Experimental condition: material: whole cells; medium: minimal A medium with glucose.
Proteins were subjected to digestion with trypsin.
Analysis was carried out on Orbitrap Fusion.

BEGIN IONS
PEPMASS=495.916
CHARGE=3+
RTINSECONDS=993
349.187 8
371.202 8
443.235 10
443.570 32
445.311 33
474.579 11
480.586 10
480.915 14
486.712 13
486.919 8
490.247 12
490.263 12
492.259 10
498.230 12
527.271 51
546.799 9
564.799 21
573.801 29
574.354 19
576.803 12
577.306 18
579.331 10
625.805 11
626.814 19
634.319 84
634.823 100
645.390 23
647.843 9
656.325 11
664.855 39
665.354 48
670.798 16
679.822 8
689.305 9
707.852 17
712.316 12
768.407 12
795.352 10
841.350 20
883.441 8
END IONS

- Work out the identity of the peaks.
  y5^2 349.187, y6 +A 768.407, y7 +D 883.441, y9^2 +AV 527.271, y10^2 +V 576.803, y11^2 +D 634.319, y12^2 +F 707.852, b12^2 656.325, y11-NH3^2 625.805, parent-NH3^3 490.247, y11^2+i 634.823

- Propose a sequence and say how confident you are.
  AFDVAVDAHKEQR - 99%

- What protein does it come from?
  GTP pyrophosphokinase (relA, A0AAC9CXN3, Flavobacterium anhuiense), residues 39 to 51.

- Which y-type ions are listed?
  y5, y6, y7, y9, y10, y11 and y12.

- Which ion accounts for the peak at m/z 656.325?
  Ion: b12^2. m/z: 656.325. Corresponds to the first 12 residues (AFDVAVDAHKEQ), charge 2+.